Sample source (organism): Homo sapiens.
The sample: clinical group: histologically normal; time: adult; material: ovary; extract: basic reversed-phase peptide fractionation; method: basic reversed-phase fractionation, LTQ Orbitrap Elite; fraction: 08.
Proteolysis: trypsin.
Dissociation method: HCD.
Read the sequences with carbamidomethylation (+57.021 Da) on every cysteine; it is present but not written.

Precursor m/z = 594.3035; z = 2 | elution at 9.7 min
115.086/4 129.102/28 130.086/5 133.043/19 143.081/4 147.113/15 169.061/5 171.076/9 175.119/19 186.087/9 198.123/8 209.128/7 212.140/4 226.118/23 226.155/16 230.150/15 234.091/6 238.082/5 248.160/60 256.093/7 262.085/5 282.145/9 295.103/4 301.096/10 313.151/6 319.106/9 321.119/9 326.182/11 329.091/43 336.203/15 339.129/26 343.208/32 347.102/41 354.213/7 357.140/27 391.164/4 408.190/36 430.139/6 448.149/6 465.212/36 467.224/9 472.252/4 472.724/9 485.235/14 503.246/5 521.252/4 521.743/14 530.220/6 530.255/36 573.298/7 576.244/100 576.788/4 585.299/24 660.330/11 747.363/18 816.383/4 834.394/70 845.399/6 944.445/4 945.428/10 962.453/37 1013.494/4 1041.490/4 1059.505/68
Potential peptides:
1. KPQSSSTEPAR	high
Modified residues: none
Formula: C48H82N16O19
Calculated monoisotopic mass: 1186.5942 Da
Error: -1.5 ppm
Share of listed intensity explained: 44%
Bond coverage: 9 of 10
Interpreted peaks:
| m/z | ion |
|---|---|
| 175.119 | y1 |
| 198.123 | int. PQ-CO |
| 209.128 | b2-NH3 |
| 226.118 | int. PQ |
| 226.155 | b2 |
| 313.151 | int. PQS |
| 326.182 | y3-NH3 |
| 336.203 | b3-H2O |
| 343.208 | y3 |
| 354.213 | b3 |
| 472.252 | y4 |
| 472.724 | y9-H2O 2+ |
| 521.252 | y10-H2O 2+ |
| 521.743 | y10-NH3 2+ |
| 530.255 | y10 2+ |
| 573.298 | y5 |
| 585.299 | p-H2O 2+ |
| 660.330 | y6 |
| 747.363 | y7 |
| 816.383 | y8-H2O |
| 834.394 | y8 |
| 845.399 | b8 |
| 944.445 | y9-H2O |
| 945.428 | y9-NH3 |
| 962.453 | y9 |
| 1013.494 | b10 |
| 1041.490 | y10-H2O |
| 1059.505 | y10 |